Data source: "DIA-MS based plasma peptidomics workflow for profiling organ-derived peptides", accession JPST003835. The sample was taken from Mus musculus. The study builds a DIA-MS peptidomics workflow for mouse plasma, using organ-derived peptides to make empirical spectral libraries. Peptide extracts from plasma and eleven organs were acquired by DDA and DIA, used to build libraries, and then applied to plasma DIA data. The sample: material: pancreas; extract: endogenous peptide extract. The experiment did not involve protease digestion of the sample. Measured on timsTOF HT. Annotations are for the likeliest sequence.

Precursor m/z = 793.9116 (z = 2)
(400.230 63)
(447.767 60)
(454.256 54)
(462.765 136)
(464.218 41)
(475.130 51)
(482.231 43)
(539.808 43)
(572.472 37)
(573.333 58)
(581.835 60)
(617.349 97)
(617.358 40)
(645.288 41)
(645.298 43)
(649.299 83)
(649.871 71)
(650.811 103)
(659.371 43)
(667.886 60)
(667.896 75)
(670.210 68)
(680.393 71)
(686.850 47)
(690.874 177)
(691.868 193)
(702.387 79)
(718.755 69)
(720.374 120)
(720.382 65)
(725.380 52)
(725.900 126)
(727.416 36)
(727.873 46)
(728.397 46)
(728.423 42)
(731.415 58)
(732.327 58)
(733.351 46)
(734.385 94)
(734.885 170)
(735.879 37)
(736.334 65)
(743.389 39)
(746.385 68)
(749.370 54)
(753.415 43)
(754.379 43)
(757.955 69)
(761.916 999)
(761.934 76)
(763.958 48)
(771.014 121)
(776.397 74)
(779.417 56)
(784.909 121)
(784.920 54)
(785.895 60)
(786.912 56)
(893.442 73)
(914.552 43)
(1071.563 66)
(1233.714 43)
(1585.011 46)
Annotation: 462.765 b8-H2O++, 464.218 y4-H2O, 482.231 y4, 617.349 b10++, 645.288 y5, 690.874 b11++, 720.382 y12-H2O++, 725.380 b12-H2O++, 727.416 b6, 732.327 y6, 734.385 b12++, 761.916 precursor-CH4SO++, 784.909 precursor-H2O++, 1233.714 b10
Peptide call: [Acetyl]-SIRVTQKSYKM[Oxidation]ST (prob. 98%)
Modified residues: acetylation on the N-terminus and oxidation on M11 | Elemental formula: C67H115N19O23S | Intensity explained: 38% | Cleavages seen: 7 of 12 | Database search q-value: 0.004 | Protein's organism: Mus musculus | Order not fixed by the main ion series: S1-Q6